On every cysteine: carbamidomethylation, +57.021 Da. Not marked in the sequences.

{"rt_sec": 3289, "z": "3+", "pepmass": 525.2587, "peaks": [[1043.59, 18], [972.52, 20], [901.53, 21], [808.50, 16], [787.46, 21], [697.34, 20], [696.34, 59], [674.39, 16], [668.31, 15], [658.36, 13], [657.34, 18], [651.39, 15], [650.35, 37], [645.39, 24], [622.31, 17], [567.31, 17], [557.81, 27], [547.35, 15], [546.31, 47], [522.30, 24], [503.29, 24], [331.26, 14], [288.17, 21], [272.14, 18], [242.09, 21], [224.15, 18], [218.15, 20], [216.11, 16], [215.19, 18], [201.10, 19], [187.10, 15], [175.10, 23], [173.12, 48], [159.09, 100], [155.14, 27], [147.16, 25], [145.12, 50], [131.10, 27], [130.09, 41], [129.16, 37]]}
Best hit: ATSAEAAANHFTNIR
Probability correct: 99%
Mods: none
Formula: C66H104N22O23
Theoretical neutral mass: 1572.7645 Da
Error: -6.5 ppm
Cleavages seen: 11 of 14
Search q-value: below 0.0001
Observed mass: 1572.754 Da
Residues whose order the peaks leave open: A1-T2, S3-A4, T12-N13
Labelled peaks:
| m/z | ion |
|---|---|
| 145.12 | a2 |
| 173.12 | b2 |
| 650.35 | y5 |
| 557.81 | y10++ |
| 155.14 | b2-H2O |
| 522.30 | y9++ |
| 503.29 | y4 |
| 175.10 | y1 |
| 901.53 | y7 |
| 242.09 | b3-H2O |
| 288.17 | y2 |
| 787.46 | y6 |
| 972.52 | y8 |
| 1043.59 | y9 |
| 622.31 | y11++ |
| 651.39 | y5 isotope |
| 331.26 | b4 |

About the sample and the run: Material from Prymnesium parvum was analysed. Sample conditions: strain: 12B1; material: lyophilized cell pellet; extract: tryptic peptides (urea/SDS lysate). Enzymatic digestion was performed using trypsin. Which instrument and fragmentation? Orbitrap Fusion and HCD. The fragment scans are low resolution (about ±0.5 m/z).